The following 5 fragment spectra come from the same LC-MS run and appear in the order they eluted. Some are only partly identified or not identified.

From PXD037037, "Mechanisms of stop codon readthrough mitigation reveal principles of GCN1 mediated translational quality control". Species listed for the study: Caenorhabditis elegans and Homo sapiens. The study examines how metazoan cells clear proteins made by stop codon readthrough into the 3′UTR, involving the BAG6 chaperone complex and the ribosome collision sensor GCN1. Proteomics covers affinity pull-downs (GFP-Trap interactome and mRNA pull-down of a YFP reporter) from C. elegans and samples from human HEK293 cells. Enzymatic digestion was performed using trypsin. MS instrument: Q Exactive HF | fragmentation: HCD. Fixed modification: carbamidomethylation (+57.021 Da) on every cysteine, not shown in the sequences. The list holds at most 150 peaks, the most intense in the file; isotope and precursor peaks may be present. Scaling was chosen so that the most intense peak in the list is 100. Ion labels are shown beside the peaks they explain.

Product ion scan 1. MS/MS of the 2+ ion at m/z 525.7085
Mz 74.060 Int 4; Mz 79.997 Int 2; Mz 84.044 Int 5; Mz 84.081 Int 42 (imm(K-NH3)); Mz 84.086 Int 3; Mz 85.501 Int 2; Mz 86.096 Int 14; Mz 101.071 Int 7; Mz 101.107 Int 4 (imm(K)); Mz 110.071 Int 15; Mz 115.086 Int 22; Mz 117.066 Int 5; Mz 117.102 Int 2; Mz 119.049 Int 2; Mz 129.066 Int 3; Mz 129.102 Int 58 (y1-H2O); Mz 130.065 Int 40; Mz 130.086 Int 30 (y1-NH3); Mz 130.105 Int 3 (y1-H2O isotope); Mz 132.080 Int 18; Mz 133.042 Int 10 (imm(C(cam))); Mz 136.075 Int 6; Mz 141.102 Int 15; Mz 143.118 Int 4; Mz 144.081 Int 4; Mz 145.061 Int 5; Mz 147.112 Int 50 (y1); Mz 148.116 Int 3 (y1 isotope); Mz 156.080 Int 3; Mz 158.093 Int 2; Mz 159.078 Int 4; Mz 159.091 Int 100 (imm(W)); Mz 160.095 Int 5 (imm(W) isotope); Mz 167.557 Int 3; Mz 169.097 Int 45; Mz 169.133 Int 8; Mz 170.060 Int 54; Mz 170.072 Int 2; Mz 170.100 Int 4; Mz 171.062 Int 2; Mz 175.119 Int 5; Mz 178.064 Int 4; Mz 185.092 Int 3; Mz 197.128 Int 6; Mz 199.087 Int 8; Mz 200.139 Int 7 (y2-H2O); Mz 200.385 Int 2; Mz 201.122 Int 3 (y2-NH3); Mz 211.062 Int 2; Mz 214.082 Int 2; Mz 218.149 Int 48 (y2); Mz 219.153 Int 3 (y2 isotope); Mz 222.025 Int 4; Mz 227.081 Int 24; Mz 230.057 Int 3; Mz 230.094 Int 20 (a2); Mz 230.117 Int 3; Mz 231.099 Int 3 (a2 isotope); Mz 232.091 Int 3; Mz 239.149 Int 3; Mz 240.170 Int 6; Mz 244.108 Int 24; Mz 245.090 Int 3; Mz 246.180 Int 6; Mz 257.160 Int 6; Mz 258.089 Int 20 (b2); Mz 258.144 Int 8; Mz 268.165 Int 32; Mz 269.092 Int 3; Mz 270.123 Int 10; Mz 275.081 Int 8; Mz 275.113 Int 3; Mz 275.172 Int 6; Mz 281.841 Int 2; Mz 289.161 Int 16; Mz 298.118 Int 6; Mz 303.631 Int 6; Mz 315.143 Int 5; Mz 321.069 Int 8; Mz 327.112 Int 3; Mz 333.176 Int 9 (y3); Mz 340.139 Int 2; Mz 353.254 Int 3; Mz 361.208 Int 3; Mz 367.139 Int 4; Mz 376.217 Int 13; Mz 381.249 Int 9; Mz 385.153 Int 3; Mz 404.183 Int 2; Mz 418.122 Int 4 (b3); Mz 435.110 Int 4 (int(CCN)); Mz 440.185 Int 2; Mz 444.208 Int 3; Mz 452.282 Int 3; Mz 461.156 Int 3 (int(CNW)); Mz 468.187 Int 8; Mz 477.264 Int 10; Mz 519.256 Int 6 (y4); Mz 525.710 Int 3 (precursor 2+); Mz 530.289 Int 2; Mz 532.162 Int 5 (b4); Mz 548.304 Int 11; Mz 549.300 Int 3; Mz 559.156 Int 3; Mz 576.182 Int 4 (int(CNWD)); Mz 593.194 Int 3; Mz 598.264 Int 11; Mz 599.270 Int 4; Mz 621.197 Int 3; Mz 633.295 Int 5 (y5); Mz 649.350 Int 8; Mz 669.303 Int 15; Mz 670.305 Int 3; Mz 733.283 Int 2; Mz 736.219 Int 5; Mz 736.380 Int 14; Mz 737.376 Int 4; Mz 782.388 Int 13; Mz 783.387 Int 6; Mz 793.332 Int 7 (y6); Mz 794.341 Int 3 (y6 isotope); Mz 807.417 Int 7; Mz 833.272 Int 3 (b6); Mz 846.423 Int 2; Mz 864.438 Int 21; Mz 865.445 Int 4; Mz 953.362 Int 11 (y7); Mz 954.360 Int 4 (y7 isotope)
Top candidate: PCCNWDAK (prob. 0.99)

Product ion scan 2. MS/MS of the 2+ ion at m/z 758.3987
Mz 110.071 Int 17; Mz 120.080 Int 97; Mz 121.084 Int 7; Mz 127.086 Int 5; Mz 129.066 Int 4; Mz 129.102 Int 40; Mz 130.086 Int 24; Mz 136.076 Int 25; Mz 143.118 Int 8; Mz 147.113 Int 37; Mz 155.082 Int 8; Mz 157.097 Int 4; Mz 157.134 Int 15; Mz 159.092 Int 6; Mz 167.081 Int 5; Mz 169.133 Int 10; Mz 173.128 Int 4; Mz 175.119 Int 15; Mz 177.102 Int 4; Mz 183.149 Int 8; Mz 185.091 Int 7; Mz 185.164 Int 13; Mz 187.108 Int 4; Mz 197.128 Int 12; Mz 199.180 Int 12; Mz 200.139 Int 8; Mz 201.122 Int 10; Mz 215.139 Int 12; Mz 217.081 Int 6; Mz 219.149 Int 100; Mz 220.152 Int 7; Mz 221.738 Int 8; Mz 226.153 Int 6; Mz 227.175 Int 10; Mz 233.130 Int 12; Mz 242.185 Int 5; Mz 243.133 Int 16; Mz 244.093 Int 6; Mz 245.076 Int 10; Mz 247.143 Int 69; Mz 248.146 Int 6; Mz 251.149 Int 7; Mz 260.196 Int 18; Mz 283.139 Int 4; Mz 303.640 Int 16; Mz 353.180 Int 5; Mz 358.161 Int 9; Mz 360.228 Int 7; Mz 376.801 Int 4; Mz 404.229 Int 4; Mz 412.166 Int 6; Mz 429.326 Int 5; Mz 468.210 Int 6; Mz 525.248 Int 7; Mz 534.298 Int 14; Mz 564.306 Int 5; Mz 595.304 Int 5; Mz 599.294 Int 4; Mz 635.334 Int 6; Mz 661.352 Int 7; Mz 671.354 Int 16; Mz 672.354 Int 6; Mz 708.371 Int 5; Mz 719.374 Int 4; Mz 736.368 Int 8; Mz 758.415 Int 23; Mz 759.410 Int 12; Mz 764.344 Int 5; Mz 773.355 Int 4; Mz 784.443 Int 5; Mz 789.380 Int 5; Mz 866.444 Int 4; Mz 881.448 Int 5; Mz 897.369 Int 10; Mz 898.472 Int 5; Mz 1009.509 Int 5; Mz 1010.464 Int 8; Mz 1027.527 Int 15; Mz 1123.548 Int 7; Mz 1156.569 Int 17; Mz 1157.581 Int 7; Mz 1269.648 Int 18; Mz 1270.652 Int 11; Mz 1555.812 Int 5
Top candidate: not identified

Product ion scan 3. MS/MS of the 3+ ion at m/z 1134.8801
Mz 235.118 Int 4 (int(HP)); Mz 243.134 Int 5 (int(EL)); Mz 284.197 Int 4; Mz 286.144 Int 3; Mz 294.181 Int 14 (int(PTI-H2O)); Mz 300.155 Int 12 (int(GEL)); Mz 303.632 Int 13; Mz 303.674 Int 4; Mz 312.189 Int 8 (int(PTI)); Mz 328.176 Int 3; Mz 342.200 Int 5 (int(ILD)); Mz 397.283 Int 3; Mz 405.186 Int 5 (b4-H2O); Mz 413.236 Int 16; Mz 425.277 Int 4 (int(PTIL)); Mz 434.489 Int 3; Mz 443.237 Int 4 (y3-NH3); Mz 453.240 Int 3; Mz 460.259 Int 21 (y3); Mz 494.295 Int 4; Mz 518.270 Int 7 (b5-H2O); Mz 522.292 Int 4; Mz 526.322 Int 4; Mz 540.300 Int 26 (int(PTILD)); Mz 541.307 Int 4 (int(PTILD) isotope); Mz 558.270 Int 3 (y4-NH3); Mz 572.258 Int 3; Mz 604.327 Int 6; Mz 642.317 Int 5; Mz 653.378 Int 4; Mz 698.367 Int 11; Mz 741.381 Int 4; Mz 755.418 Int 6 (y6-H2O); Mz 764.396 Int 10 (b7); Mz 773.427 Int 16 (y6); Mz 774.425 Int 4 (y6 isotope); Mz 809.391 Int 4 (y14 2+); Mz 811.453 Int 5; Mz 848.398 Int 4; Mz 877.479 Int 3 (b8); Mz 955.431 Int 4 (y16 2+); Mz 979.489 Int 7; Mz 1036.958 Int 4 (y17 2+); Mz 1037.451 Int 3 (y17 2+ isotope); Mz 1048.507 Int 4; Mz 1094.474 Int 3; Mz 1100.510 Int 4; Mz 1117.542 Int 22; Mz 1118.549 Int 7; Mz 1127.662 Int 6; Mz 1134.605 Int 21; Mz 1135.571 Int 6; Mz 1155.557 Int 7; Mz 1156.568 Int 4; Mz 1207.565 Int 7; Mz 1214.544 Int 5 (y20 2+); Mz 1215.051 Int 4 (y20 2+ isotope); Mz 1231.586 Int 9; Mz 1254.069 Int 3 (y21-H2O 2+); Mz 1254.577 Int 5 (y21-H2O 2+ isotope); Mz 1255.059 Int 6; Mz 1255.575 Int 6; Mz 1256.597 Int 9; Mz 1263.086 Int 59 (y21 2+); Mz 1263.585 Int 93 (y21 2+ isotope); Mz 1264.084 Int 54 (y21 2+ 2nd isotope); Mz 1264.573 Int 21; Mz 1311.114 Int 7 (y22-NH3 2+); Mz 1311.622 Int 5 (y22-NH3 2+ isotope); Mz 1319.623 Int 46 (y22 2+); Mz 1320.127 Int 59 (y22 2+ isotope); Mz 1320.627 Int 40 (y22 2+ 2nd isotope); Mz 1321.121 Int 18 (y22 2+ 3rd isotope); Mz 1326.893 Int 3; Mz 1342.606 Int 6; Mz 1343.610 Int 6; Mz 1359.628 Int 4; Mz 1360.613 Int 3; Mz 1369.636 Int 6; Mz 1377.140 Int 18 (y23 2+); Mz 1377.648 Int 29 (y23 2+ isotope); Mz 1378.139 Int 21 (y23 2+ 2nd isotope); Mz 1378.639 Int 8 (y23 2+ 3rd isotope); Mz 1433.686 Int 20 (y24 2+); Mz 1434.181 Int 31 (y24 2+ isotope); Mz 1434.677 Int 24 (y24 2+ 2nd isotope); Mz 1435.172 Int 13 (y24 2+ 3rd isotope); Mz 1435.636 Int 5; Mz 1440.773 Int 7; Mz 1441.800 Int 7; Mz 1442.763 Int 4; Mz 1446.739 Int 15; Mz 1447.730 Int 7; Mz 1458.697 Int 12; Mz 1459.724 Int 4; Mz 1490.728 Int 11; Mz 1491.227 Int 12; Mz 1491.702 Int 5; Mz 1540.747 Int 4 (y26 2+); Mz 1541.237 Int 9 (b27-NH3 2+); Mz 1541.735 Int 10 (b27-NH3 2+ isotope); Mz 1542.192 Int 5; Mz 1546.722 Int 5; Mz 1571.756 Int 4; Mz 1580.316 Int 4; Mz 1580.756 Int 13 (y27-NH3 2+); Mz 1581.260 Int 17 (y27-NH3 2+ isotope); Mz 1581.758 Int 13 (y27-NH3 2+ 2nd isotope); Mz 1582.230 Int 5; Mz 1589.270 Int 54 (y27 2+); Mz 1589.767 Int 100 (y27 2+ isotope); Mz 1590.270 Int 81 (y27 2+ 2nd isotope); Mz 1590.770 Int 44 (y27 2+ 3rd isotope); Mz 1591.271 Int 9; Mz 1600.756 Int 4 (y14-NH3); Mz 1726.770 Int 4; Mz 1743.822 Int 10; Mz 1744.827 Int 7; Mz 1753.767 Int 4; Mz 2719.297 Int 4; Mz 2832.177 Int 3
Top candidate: SHPTILDIPNQLYYEGELQACADVVDRER picked at isotope +1 (prob. 0.90)

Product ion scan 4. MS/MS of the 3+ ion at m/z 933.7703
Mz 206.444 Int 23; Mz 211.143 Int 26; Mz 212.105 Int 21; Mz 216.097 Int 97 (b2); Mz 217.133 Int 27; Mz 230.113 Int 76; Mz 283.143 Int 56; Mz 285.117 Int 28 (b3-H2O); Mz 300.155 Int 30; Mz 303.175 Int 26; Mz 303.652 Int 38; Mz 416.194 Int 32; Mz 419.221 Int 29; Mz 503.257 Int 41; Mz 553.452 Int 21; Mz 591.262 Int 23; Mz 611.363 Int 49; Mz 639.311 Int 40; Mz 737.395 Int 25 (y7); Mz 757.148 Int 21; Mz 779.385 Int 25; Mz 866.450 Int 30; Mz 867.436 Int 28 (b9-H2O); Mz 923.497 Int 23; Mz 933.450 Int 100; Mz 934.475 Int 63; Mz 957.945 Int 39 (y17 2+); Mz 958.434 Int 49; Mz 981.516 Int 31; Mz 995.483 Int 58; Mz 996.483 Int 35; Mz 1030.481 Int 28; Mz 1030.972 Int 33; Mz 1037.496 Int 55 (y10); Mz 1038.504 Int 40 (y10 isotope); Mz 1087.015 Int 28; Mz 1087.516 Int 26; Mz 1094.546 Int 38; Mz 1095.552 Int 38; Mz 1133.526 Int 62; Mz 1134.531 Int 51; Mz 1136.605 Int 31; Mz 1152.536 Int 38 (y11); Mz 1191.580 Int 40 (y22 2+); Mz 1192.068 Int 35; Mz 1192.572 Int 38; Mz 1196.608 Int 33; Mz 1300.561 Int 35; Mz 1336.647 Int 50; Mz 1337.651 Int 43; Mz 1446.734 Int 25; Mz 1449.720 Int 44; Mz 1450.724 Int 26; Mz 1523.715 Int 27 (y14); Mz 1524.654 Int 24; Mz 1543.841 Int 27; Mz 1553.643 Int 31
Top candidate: SQSN[Deamidated]PILGSPFFSHFDGQDSYAAAVR (prob. 0.55) / SQSNPILGSPFFSHFDGQDSYAAAVR picked at isotope +1 (prob. 0.25)

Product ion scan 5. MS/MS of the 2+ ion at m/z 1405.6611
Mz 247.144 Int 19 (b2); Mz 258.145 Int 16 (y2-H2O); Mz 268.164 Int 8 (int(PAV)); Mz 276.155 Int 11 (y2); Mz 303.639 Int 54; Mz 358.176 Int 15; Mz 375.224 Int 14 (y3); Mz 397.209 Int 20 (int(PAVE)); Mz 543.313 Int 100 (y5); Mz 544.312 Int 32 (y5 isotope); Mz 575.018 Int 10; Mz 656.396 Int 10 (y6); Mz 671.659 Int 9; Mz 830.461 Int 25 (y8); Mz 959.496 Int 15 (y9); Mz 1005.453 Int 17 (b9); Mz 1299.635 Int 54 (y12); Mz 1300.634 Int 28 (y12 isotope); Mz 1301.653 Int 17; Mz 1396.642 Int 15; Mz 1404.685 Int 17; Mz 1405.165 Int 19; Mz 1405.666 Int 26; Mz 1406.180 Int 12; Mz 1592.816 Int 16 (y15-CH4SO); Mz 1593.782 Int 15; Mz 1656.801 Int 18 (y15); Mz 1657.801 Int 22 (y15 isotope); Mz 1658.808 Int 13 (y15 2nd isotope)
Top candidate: VFLEDTGQDFPLM[Oxidation]PNEESSLPAVEK picked at isotope +2 (prob. 0.85)